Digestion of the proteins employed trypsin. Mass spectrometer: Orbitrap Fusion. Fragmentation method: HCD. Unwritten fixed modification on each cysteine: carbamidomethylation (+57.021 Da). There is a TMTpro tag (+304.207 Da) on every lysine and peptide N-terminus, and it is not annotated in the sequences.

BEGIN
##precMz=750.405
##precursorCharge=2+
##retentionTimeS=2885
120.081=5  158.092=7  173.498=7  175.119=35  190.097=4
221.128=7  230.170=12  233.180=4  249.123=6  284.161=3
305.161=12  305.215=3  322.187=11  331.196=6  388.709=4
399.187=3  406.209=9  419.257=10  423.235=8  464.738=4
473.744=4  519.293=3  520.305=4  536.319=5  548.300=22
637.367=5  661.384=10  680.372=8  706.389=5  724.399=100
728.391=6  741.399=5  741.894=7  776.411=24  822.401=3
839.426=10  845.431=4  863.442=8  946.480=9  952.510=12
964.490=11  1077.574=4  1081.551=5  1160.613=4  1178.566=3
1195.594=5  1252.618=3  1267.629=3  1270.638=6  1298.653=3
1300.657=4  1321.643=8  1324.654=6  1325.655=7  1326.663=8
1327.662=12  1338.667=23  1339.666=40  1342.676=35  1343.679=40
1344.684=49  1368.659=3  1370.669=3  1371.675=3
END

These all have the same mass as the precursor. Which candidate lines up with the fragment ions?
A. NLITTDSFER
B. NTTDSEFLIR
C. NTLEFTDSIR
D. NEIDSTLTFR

NEIDSTLTFR, labeled D. Matches (b and y ions) = 3 for A, 4 for B, 4 for C and 16 for D.

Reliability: high, 99%
Assigned peaks: 120.081 F immonium | 158.092 y1-NH3 | 175.119 y1 | 221.128 TF-CO internal | 249.123 TF internal | 305.161 y2-NH3 | 305.215 intact tag | 322.187 y2 | 406.209 y3-NH3 | 419.257 b1 | 423.235 y3 | 519.293 y4-NH3 | 520.305 a2 | 536.319 y4 | 548.300 b2 | 637.367 y5 | 661.384 b3 | 706.389 y6-H2O | 724.399 y6 | 741.399 precursor-H2O++ | 741.894 precursor-NH3++ | 776.411 b4 | 822.401 y7-NH3 | 839.426 y7 | 845.431 b5-H2O | 863.442 b5 | 946.480 b6-H2O | 952.510 y8 | 964.490 b6 | 1077.574 b7 | 1081.551 y9 | 1160.613 b8-H2O